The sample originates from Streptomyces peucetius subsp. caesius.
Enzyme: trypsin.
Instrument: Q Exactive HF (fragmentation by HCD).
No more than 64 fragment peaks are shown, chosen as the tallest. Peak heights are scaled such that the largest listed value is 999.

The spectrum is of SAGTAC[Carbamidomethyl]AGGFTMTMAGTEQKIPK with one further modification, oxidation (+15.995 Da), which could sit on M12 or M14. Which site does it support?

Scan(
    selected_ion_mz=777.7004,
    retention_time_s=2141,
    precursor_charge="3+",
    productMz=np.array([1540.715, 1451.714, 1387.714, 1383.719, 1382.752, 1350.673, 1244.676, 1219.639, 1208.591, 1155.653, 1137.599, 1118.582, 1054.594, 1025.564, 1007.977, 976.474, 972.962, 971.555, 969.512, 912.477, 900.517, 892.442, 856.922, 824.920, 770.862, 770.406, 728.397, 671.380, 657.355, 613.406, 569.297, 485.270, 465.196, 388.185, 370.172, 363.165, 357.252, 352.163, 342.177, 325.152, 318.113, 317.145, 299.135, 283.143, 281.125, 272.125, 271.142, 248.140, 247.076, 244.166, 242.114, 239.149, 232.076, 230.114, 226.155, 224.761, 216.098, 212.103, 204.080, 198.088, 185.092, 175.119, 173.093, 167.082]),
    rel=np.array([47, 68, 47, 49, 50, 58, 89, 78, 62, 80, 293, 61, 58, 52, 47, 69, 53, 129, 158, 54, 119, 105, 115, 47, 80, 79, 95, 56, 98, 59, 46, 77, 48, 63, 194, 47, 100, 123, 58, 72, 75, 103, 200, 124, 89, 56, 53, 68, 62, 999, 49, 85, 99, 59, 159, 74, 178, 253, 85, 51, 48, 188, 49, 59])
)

The peptide is SAGTAC[Carbamidomethyl]AGGFTMTM[Oxidation]AGTEQKIPK; the site is M14. Putting the modification on M14 matches y10 at 1118.582 and y11 at 1219.639; putting it on M12 does not.

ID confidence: 99%
Explained peaks: internal TA = 173.093; b3-H2O = 198.088; internal AC[Carbamidomethyl]-CO = 204.080; internal AGT-H2O = 212.103; b3 = 216.098; y2-H2O = 226.155; internal AGT = 230.114; internal AC[Carbamidomethyl] = 232.076; y2 = 244.166; b4-H2O = 299.135; b4 = 317.145; y3 = 357.252; internal GGFT = 363.165; b5-H2O = 370.172; b5 = 388.185; y5 = 613.406; y16-CH4SO++ = 824.920; y16++ = 856.922; y17++ = 892.442; y8 = 900.517; y9 = 971.555; y19++ = 1007.977; y10-CH4SO = 1054.594; y10 = 1118.582; y11 = 1219.639; y12 = 1350.673; y13 = 1451.714